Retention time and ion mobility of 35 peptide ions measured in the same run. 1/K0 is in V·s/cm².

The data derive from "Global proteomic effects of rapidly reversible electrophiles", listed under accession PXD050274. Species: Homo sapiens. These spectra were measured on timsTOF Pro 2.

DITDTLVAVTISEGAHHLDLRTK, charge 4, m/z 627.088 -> 1/K0 0.866, RT 43.3 min
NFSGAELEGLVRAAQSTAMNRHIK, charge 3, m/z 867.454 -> 1/K0 1.089, RT 39.3 min
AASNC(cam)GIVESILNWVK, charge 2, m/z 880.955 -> 1/K0 1.076, RT 51.8 min
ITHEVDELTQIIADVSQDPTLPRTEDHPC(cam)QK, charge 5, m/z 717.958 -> 1/K0 0.935, RT 42.3 min
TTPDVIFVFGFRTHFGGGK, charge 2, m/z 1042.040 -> 1/K0 1.250, RT 42.0 min
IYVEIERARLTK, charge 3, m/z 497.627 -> 1/K0 0.745, RT 26.4 min
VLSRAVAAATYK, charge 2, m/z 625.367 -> 1/K0 0.916, RT 21.3 min
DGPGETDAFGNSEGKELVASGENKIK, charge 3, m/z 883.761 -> 1/K0 1.084, RT 29.4 min
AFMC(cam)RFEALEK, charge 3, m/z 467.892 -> 1/K0 0.733, RT 30.9 min
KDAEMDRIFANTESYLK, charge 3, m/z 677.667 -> 1/K0 0.850, RT 35.4 min
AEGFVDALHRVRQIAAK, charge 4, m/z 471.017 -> 1/K0 0.759, RT 32.2 min
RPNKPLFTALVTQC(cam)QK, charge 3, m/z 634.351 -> 1/K0 0.868, RT 28.6 min
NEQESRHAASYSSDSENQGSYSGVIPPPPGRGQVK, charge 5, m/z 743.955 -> 1/K0 0.963, RT 24.1 min
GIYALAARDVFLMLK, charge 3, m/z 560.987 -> 1/K0 0.814, RT 47.0 min
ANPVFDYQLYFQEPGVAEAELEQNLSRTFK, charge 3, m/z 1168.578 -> 1/K0 1.114, RT 51.8 min
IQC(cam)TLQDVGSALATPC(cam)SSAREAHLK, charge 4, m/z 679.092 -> 1/K0 0.900, RT 31.3 min
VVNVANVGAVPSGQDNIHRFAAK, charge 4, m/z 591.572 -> 1/K0 0.853, RT 28.4 min
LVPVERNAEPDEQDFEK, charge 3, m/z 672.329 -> 1/K0 0.882, RT 25.9 min
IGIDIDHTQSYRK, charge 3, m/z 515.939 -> 1/K0 0.793, RT 23.8 min
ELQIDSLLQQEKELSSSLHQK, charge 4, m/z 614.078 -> 1/K0 0.870, RT 39.6 min
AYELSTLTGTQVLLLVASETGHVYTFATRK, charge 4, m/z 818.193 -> 1/K0 1.018, RT 52.3 min
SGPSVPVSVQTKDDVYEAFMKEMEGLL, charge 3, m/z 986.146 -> 1/K0 1.001, RT 53.8 min
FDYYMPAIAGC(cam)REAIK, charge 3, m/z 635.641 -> 1/K0 0.912, RT 35.3 min
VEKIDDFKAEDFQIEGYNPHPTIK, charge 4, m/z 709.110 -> 1/K0 0.939, RT 32.8 min
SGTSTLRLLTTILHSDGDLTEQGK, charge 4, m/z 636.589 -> 1/K0 0.869, RT 42.6 min
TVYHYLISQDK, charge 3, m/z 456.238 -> 1/K0 0.762, RT 26.2 min
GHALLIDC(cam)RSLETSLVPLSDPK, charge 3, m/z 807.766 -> 1/K0 1.050, RT 38.4 min
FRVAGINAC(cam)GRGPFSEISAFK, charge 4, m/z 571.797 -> 1/K0 0.854, RT 36.6 min
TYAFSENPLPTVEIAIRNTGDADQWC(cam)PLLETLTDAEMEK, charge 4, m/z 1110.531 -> 1/K0 1.001, RT 55.1 min
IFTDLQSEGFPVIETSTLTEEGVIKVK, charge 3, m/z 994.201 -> 1/K0 1.165, RT 44.8 min
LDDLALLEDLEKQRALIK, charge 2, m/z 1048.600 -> 1/K0 1.259, RT 42.5 min
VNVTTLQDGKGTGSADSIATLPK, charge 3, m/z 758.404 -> 1/K0 1.043, RT 30.0 min
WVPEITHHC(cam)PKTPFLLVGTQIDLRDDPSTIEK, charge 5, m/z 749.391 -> 1/K0 1.000, RT 37.7 min
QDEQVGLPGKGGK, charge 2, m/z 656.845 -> 1/K0 0.920, RT 18.6 min
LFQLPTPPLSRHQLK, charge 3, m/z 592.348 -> 1/K0 0.790, RT 33.5 min